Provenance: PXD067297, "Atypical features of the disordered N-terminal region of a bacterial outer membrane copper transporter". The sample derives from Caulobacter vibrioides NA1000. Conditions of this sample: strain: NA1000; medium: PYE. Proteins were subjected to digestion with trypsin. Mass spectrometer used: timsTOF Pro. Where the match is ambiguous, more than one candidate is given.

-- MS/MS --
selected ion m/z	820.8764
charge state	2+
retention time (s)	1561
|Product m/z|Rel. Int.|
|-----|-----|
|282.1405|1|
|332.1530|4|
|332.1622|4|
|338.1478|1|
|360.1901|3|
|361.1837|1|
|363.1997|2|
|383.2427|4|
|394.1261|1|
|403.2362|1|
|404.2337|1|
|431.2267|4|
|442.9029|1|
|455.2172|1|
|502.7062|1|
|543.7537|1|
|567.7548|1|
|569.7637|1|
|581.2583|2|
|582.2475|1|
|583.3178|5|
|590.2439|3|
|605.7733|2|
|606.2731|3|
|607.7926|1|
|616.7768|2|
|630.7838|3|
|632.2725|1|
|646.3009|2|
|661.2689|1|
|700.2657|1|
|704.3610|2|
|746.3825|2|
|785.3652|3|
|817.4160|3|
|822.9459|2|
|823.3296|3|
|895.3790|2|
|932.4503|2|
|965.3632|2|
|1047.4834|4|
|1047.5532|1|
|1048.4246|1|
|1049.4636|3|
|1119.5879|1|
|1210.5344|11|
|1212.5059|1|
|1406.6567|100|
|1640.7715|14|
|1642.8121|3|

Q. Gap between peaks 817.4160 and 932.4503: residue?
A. That is a gap of 115.0343, so it matches aspartate (D) (residue mass 115.0269).

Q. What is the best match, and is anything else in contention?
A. AYPVYDDAYAEHVK [0.90]

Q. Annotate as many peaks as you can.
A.
y3: 383.2427
y5: 583.3178
y6: 746.3825
y7: 817.4160
y8: 932.4503
y9: 1047.4834
y10: 1210.5344
y10++: 605.7733
y12: 1406.6567
y13++: 785.3652
b3: 332.1622
b4: 431.2267
b8: 895.3790
y11-H2O++: 646.3009
a4: 403.2362
AEH internal: 338.1478
YPV internal: 360.1901
YDD internal: 394.1261
PVYDD internal: 590.2439

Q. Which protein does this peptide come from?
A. Protoporphyrinogen oxidase (CCNA_01157, A0A0H3C6L7), residues 403 to 416.

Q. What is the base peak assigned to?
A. m/z 1406.6567: y12, the last 12 residues (PVYDDAYAEHVK), charge 1+.

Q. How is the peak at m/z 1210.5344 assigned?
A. That peak, m/z 1210.5344, is y10: the last 10 residues (YDDAYAEHVK), charge 1+.